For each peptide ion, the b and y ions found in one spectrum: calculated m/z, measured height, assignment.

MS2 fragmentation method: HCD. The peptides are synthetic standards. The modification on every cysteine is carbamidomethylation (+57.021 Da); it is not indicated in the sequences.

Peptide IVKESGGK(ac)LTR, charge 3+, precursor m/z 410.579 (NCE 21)
175.119 2 y1
195.129 2 y3(2+)
213.160 8 b2
276.167 11 y2
280.182 4 y4(2+)
308.692 3 y5(2+)
337.203 1 y6(2+)
389.251 24 y3
421.243 4 b8(2+)
509.288 100 y9(2+)
557.329 1 b5
558.822 71 y10(2+)
614.351 2 b6
616.378 2 y5
671.372 1 b7
673.399 2 y6
760.431 5 y7
841.478 3 b8
889.474 10 y8

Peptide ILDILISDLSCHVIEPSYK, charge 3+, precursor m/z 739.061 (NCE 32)
147.113 26 y1
227.175 46 b2
310.176 11 y2
342.202 100 b3
455.286 26 b4
494.261 66 y4
623.304 12 y5
736.388 22 y6
767.864 49 y13(2+)
824.406 39 y14(2+)
835.456 11 y7
880.948 40 y15(2+)
972.515 17 y8
995.004 22 y17(2+)
1051.546 10 y18(2+)
1132.546 12 y9
1219.578 18 y10
1332.662 9 y11
1447.689 9 y12
1534.721 19 y13
1647.805 10 y14

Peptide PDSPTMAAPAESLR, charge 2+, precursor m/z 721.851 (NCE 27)
175.119 4 y1
213.087 29 b2
300.119 51 b3
375.235 7 y3
397.172 3 b4
498.219 9 b5
504.278 2 y4
572.295 42 y11(2+)
575.315 2 y5
615.811 32 y12(2+)
629.260 16 b6
672.367 100 y6
700.297 17 b7
743.405 75 y7
771.334 22 b8
814.442 84 y8
945.482 32 y9
1046.530 23 y10
1068.467 2 b11
1143.583 62 y11
1230.615 21 y12
1345.642 13 y13

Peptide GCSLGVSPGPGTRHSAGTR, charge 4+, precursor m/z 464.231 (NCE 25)
218.059 20 b2
305.091 8 b3
347.185 15 y10(3+)
366.192 6 y11(3+)
398.543 78 y12(3+)
427.553 47 y13(3+)
460.576 4 y14(3+)
471.747 4 y9(2+)
475.197 2 b5
479.583 18 y15(3+)
517.278 14 y16(3+)
520.273 30 y10(2+)
546.289 13 y17(3+)
548.784 30 y11(2+)
574.265 4 b6
597.310 100 y12(2+)
640.826 74 y13(2+)
661.297 2 b7
690.361 9 y14(2+)
718.871 72 y15(2+)

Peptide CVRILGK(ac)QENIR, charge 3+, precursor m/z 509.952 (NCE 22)
175.119 13 y1
260.106 5 b2
288.203 5 y2
321.691 4 b5(2+)
330.177 20 y5(2+)
350.202 6 b6(2+)
402.246 20 y3
415.230 17 y6(2+)
435.255 58 b7(2+)
499.284 36 b8(2+)
500.283 8 y8(2+)
529.292 18 b4
531.289 76 y4
563.805 8 b9(2+)
634.875 44 y10(2+)
642.376 29 b5
659.347 100 y5
677.369 7 b11(2+)
699.397 30 b6
869.503 38 b7
886.474 22 y7

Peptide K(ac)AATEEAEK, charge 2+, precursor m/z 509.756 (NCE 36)
147.113 38 y1
242.150 49 b2
276.155 19 y2
313.187 33 b3
347.193 23 y3
476.235 18 y4
605.278 10 y5
706.325 34 y6
777.362 100 y7
848.400 65 y8

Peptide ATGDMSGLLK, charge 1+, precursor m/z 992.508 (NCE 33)
147.113 35 y1
173.092 21 b2
260.197 57 y2
345.140 61 b4
373.281 25 y3
430.302 99 y4
476.181 23 b5
517.334 77 y5
620.234 61 b7
648.375 100 y6
733.319 73 b8
820.423 38 y8
846.403 22 b9
921.471 24 y9

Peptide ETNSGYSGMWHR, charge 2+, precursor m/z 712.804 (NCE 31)
175.119 34 y1
231.098 10 b2
312.178 27 y2
345.140 5 b3
387.179 5 y6(2+)
432.173 2 b4
468.711 3 y7(2+)
489.194 2 b5
497.222 6 y8(2+)
498.257 29 y3
540.738 11 y9(2+)
597.759 10 y10(2+)
629.298 10 y4
648.283 4 y11(2+)
686.319 49 y5
773.351 100 y6
936.414 38 y7
993.436 71 y8
1080.468 47 y9
1194.511 27 y10
1250.490 4 b11

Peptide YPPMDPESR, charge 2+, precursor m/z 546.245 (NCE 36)
175.119 7 y1
261.123 9 b2
262.151 22 y2
416.187 22 y7(2+)
464.713 34 y8(2+)
488.246 100 y4
603.273 11 y5
831.367 85 y7
928.419 2 y8

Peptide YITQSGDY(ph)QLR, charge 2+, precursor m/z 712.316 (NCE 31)
175.119 10 y1
277.155 33 b2
288.203 4 y2
378.202 8 b3
416.173 2 y6(2+)
416.262 2 y3
459.689 3 y7(2+)
523.719 4 y8(2+)
574.243 10 y9(2+)
659.291 16 y4
774.318 6 y5
831.340 48 y6
918.372 100 y7
1046.430 2 y8
1147.478 71 y9
1260.562 2 y10

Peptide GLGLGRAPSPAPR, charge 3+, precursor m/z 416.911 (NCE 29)
171.113 8 b2
175.119 3 y1
220.634 2 y4(2+)
228.134 4 b3
272.172 2 y2
440.262 6 y4
454.757 20 y9(2+)
511.299 8 y10(2+)
527.294 2 y5
539.809 100 y11(2+)
624.346 7 y6
695.383 4 y7

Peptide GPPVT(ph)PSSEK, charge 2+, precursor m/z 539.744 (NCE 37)
147.113 17 y1
155.081 66 b2
252.134 15 b3
276.155 4 y2
363.187 12 y3
450.219 7 y4
462.707 10 y8(2+)
511.234 10 y9(2+)
547.272 100 y5
924.407 51 y8

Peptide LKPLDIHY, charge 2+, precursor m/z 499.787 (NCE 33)
182.081 27 y1
242.186 25 b2
319.140 89 y2
379.198 37 y6(2+)
432.224 24 y3
443.245 8 y7(2+)
547.251 16 y4
567.350 3 b5
660.335 11 y5
757.388 100 y6
817.493 1 b7
885.483 2 y7